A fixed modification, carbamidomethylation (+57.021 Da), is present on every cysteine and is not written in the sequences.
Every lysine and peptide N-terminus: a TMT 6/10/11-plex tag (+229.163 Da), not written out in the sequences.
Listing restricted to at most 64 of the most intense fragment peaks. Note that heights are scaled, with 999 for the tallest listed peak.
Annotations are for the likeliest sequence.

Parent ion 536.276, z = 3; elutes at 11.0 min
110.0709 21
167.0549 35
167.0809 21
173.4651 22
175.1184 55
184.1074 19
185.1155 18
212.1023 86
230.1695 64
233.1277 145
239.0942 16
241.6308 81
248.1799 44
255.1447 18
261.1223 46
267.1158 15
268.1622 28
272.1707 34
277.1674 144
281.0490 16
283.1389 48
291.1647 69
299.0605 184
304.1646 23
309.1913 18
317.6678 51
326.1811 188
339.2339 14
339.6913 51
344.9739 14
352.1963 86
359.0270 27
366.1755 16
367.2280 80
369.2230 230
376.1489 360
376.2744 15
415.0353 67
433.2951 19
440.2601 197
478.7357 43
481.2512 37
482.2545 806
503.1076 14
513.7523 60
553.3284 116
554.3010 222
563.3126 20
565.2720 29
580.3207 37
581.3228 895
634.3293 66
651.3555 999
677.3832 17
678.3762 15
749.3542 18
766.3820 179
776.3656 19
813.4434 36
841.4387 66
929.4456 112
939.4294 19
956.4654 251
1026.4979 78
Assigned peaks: 175.1184: y1 +R, 272.1707: y2 +P, 369.2230: y3 +P, 185.1155: y3^2+, 440.2601: y4 +A, 554.3010: y5 +N, 651.3555: y6 +P, 326.1811: y6^2+, 766.3820: y7 +D, 929.4456: y8 +Y, 1026.4979: y9 +P, 513.7523: y9^2+, 367.2280: b1 +H, 482.2545: b2 +D, 241.6308: b2^2+, 581.3228: b3 +V, 291.1647: b3^2+, 678.3762: b4 +P, 339.6913: b4^2+, 841.4387: b5 +Y, 956.4654: b6 +D, 478.7357: b6^2+, 255.1447: y2-NH3, 352.1963: y3-NH3, 634.3293: y6-NH3, 317.6678: y6-NH3^2+, 749.3542: y7-NH3, 563.3126: b3-H2O, 339.2339: a1, 553.3284: a3, 813.4434: a5, 184.1074: internal-PN-CO, 212.1023: internal-PN, 233.1277: internal-PY-CO, 261.1223: internal-PY, 283.1389: internal-PNA, 376.1489: internal-PYD, 110.0709: imm(H), 230.1695: tag ion
Rank 1: HDVPYDPNAPPR
Reliability: high
Calculated mass: 1605.8102 Da
Bonds covered: 11 of 11
Species: Chaetomium thermophilum
Order not fixed by the main ion series: none

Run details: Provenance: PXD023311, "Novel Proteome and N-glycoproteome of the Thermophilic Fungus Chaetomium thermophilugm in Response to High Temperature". The sample was sourced from Thermochaetoides thermophila. The sample: strain: CGMCC 3.17990; material: mycelium; medium: CCM medium; time: 3 days growth; temperature: 30, 50 and 55 °C mixed in one TMT set; fraction: 7. Proteins were cut into peptides with trypsin. These are HCD spectra acquired on Q Exactive Plus.